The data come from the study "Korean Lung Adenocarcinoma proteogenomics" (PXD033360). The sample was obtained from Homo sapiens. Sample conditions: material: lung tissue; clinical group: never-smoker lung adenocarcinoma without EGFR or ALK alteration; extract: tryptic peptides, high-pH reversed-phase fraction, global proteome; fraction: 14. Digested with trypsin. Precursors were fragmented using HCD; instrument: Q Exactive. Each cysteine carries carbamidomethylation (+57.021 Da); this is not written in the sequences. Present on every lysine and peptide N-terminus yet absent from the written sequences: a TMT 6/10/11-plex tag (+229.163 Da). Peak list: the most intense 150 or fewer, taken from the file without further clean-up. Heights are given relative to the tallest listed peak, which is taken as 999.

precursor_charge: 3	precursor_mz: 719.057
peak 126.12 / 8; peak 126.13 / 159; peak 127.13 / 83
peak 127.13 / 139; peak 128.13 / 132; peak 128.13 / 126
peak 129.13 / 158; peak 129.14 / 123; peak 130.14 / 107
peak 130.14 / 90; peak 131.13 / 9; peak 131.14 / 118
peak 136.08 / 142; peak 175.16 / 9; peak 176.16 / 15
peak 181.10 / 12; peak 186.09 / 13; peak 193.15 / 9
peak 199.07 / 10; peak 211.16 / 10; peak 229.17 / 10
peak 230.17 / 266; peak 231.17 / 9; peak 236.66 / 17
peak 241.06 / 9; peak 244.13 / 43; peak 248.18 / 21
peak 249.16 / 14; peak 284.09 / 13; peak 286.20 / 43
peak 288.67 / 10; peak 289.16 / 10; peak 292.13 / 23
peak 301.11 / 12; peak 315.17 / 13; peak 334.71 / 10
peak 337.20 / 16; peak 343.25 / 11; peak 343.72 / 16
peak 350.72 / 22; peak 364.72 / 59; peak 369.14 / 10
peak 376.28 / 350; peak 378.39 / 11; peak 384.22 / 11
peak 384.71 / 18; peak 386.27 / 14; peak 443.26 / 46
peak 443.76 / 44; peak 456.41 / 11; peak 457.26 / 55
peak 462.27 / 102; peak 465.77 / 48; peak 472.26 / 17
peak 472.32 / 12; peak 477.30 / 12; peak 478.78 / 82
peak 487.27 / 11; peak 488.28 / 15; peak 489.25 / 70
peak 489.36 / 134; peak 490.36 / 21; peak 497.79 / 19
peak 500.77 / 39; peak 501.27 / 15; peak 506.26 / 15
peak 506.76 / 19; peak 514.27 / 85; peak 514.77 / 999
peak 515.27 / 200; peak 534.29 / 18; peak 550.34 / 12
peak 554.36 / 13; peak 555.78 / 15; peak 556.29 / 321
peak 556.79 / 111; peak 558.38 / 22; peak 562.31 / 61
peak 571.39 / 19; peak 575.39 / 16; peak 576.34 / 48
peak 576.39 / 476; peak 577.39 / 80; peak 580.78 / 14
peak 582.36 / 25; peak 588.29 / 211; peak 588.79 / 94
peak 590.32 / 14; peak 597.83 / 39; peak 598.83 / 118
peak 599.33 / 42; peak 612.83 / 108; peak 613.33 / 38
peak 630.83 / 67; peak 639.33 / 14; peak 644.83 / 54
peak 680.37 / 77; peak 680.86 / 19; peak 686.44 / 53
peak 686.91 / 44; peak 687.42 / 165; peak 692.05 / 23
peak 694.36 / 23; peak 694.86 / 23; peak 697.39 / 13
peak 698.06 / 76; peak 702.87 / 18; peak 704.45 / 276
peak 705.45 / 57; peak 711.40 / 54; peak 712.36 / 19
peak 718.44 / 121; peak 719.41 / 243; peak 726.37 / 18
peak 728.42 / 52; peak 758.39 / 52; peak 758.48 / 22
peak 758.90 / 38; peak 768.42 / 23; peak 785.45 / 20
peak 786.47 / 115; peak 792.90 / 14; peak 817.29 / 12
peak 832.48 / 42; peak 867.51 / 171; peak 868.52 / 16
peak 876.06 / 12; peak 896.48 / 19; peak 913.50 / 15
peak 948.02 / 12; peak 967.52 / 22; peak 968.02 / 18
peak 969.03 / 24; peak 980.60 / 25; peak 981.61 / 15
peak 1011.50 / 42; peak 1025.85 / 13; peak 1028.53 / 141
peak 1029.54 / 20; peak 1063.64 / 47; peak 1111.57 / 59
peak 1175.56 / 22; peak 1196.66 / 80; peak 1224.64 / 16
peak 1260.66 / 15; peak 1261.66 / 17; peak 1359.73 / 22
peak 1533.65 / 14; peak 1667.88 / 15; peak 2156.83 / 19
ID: RNVEGQDM(ox)LYQSLK (99%)
Modified residues: oxidation on M8; Chemical formula: C87[13C]8H157N23[15N]2O29S; Monoisotopic mass: 2154.1509 Da; Bond coverage: 11 of 13; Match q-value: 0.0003; Order not fixed by the main ion series: N2-E4
Fragment assignments: 126.12 tag reporter, 126.13 tag reporter, 127.13 tag reporter, 127.13 tag reporter, 128.13 tag reporter, 128.13 tag reporter, 129.13 tag reporter, 129.14 tag reporter, 130.14 tag reporter, 130.14 tag reporter, 131.13 tag reporter, 131.14 tag reporter, 136.08 Y immonium, 186.09 GQ internal, 230.17 intact tag, 231.17 intact tag isotope, 292.13 YQ internal, 301.11 GQD internal, 343.72 y4-H2O++, 364.72 b4++, 376.28 y1, 384.22 b5-H2O++, 384.71 b5-NH3++, 386.27 b1, 457.26 b6++, 472.32 a2, 489.36 y2, 490.36 y2 isotope, 506.26 b7-NH3++, 506.76 b7-NH3++ isotope, 514.77 b7++, 515.27 b7++ isotope, 558.38 y3-H2O, 571.39 a3, 576.39 y3, 577.39 y3 isotope, 582.36 b3-NH3, 588.29 b8++, 588.79 b8++ isotope, 612.83 y8-H2O++, 613.33 y8-H2O++ isotope, 644.83 b9++, 686.44 y4-H2O, 687.42 y4-NH3, 704.45 y4, 705.45 y4 isotope, 711.40 b4-NH3, 726.37 b10++, 728.42 b4, 768.42 b5-NH3, 785.45 b5, 867.51 y5, 868.52 y5 isotope, 896.48 b6-NH3, 913.50 b6, 980.60 y6, 981.61 y6 isotope, 1011.50 b7-NH3, 1028.53 b7, 1029.54 b7 isotope, 1063.64 y7-CH4SO, 1111.57 b8-CH4SO, 1175.56 b8, 1224.64 y8-H2O